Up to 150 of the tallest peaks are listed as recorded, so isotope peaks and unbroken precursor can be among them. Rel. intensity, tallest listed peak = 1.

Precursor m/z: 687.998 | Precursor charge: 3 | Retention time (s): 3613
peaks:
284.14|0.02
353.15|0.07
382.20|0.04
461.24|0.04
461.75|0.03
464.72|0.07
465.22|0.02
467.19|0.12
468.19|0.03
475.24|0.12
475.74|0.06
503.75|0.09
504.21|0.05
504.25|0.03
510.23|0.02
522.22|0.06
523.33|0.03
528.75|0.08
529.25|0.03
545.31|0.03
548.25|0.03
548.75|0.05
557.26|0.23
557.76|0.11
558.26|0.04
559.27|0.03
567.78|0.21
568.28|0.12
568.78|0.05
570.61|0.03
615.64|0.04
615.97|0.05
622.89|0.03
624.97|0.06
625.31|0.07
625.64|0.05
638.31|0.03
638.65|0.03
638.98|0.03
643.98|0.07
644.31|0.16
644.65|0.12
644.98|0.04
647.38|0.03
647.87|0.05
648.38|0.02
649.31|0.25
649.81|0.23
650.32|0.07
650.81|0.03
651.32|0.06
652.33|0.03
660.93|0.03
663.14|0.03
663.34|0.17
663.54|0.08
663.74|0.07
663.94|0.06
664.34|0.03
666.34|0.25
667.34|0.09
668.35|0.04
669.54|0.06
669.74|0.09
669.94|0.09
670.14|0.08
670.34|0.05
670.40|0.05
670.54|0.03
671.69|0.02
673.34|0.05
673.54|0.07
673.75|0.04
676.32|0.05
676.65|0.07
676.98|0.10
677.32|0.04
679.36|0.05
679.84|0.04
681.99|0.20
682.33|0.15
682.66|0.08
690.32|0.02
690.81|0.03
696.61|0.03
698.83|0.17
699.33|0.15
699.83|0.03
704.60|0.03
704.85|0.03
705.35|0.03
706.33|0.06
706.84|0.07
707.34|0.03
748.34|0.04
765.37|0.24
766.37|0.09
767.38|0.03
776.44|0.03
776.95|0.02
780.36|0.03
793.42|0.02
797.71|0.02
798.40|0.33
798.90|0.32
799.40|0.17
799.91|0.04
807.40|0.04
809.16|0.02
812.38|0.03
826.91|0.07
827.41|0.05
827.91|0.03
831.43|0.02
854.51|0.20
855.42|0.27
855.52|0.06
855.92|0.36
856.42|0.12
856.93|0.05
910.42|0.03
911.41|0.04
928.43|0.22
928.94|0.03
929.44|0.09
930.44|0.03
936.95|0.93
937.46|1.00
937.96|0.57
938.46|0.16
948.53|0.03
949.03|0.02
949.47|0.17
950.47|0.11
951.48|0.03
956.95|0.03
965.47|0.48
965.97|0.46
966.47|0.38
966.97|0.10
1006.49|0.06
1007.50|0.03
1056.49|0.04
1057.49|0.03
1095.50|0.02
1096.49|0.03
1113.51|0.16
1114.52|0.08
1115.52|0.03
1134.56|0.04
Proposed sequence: none found
Precursor neutral mass: 2060.972 Da

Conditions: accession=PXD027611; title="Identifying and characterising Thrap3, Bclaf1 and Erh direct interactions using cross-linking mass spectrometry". Species: Mus musculus. Recorded for this sample: strain: mouse embryonic stem cells; material: nuclear extract; treatment: DSSO cross-linking; extract: anti-ARID1A immunoprecipitation, high-pH reversed-phase fractionated. Protease: trypsin. The measurements used Orbitrap Fusion Lumos as the mass spectrometer and CID for fragmentation.